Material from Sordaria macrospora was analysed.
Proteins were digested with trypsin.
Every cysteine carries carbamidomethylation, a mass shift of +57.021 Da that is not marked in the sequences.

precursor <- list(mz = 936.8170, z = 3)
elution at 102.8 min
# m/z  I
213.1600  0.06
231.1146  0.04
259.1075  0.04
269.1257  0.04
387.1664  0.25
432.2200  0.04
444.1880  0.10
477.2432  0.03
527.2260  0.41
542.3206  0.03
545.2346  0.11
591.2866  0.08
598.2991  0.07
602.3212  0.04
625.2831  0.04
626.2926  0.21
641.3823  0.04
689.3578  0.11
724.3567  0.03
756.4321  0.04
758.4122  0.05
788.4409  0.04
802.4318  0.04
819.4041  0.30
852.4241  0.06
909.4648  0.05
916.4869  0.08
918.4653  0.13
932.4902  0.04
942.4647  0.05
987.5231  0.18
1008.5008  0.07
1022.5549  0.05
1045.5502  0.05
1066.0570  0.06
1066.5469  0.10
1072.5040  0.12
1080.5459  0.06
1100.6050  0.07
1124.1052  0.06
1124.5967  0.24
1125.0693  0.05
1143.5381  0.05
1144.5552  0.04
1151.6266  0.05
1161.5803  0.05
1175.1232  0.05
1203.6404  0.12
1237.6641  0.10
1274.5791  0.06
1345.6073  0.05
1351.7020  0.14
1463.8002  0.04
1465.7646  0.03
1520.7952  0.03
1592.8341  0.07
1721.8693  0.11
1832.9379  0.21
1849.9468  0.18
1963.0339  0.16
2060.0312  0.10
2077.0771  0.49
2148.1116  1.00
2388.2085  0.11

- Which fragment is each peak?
  259.1075 b2-NH3; 387.1664 b3-NH3; 432.2200 y4; 444.1880 b4-NH3; 545.2346 b5-NH3; 602.3212 y6; 689.3578 y7; 802.4318 y8; 916.4869 y9; 942.4647 b9-NH3; 987.5231 y10; 1066.0570 y20-NH3++; 1100.6050 y11; 1124.1052 y21++; 1237.6641 y12; 1351.7020 y13; 1592.8341 y15; 1832.9379 y17-NH3; 1849.9468 y17; 1963.0339 y18; 2060.0312 y19-NH3; 2077.0771 y19; 2148.1116 y20; 2388.2085 y23-NH3

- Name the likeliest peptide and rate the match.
  QFQGTVANIQEQINHLANLSAVAGER
Probability correct: 0.99
Close rivals: nothing close
Another precursor seems to contribute: VIVTEVDPINALQAAMAGYQVTTM[+15.9949]EK [z=3] - 213.1600 b2; 542.3206 b5; 625.2831 y5; 641.3823 b6; 724.3567 y6; 1072.5040 y9; 1143.5381 y10; 1151.6266 b11; 1274.5791 y11; 1345.6073 y12; 1463.8002 b14